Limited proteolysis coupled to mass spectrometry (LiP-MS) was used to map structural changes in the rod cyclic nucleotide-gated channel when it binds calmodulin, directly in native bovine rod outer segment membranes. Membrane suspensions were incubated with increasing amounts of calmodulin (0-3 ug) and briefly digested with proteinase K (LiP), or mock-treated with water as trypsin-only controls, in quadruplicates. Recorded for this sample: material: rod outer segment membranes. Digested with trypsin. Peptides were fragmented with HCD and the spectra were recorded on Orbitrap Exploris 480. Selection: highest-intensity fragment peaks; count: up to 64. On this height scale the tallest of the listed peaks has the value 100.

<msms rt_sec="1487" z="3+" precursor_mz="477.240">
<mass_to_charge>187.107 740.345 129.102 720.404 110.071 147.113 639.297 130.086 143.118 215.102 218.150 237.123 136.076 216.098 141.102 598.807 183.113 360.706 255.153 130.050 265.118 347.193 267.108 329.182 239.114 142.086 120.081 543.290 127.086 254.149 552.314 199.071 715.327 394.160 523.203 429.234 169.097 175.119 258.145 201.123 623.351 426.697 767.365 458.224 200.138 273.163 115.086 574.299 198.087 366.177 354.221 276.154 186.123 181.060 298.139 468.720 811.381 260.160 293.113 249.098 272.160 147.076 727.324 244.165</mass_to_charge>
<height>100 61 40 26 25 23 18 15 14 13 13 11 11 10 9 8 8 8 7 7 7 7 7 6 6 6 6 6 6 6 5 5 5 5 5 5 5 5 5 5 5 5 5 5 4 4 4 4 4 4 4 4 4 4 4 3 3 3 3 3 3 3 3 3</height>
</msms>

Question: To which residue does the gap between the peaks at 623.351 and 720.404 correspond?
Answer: The gap amounts to 97.053; the matching residue is proline (P) at residue mass 97.053.

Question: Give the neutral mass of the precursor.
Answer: First m/z − 1.00728, then × 3: 1428.698 Da.

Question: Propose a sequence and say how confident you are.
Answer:
1. (ac)-SSQVEHPAGGYKK (confident, 99%)

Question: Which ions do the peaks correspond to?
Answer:
147.113	y1
552.314	y5
623.351	y6
720.404	y7
360.706	y7(2+)
429.234	y8(2+)
543.290	y10(2+)
130.050	b1
129.102	y1-H2O
130.086	y1-NH3
598.807	y11-NH3(2+)
199.071	b2-H2O
366.177	int VEH
574.299	int PAGGYK
110.071	immonium H
136.076	immonium Y

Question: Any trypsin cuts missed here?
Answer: Yes, 1; the enzyme did not cut after K12.